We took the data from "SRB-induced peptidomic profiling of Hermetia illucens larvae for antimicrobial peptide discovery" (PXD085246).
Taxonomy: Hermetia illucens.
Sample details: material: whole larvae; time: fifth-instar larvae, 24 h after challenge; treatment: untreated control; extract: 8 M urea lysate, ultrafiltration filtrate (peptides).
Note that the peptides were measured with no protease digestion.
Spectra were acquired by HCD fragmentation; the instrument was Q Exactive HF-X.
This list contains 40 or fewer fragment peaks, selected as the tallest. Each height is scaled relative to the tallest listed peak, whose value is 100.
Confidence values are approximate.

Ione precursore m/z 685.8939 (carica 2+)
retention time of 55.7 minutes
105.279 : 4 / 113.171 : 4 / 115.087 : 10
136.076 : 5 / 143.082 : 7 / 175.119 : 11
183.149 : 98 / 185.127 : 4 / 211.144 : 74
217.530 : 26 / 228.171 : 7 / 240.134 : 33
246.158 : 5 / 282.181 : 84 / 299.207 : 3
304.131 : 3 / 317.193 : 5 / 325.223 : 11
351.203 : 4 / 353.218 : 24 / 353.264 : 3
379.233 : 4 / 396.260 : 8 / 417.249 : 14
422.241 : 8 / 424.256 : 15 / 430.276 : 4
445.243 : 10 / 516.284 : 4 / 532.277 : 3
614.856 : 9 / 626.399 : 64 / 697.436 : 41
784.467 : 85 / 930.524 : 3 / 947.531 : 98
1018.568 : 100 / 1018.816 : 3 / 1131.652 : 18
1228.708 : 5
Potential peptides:
1. AAPLAYSAPVLAAR - high, 99%
Mass error: +1.1 ppm
Cleavages seen: 11 of 13
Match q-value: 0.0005
Protein match: Larval cuticle protein A2B (HERILL_LOCUS6310, A0A7R8YT67)
Location: 59-72
Order not fixed by the main ion series: P9-V10
Annotation: {"y(10)": 1018.57, "PL-CO internal": 183.15, "y(9)": 947.53, "y(8)": 784.47, "APL internal": 282.18, "PL internal": 211.14, "y(6)": 626.40, "y(7)": 697.44, "b(3)": 240.13, "b(4)": 353.22, "y(11)": 1131.65, "b(5)": 424.26, "y(1)": 175.12, "a(4)": 325.22, "PLAY internal": 445.24, "a(2)": 115.09, "y(12) 2+": 614.86, "a(5)": 396.26, "b(2)": 143.08, "Y immonium": 136.08, "y(3)": 317.19, "y(12)": 1228.71, "y(2)": 246.16, "y(4)": 430.28, "LA internal": 185.13, "PLAYS internal": 532.28}